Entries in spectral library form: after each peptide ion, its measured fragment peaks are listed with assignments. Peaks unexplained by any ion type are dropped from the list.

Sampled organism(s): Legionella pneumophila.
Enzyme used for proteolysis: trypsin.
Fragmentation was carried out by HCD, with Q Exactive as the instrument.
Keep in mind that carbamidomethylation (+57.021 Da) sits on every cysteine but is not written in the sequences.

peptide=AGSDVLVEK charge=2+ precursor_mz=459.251
101.0714	49	a2
129.0659	96	b2
129.1023	50	y1-H2O
130.0863	32	y1-NH3
145.0608	16	internal-GS
147.1128	66	y1
185.0555	14	internal-SD-H2O
185.1649	14	internal-VL-CO
203.0661	19	internal-SD
213.1596	20	internal-VL
216.0978	23	b3
258.1447	48	y2-H2O
276.1552	69	y2
284.1239	18	internal-SDV-H2O
302.1344	21	internal-SDV
313.1140	20	b4-H2O
328.1864	17	internal-DVL
331.1246	17	b4
359.1560	10	internal-GSDV
375.2235	78	y3
386.2153	16	y7-H2O²⁺
412.1813	10	b5-H2O
414.7263	49	y8-H2O²⁺
415.2180	17	y8-NH3²⁺
450.2457	14	parent-H2O²⁺
488.3077	100	y4
525.2664	10	b6-H2O
587.3762	82	y5
702.4034	60	y6
789.4350	77	y7
828.4462	24	y8-H2O
846.4565	94	y8
Assignment confidence: 0.99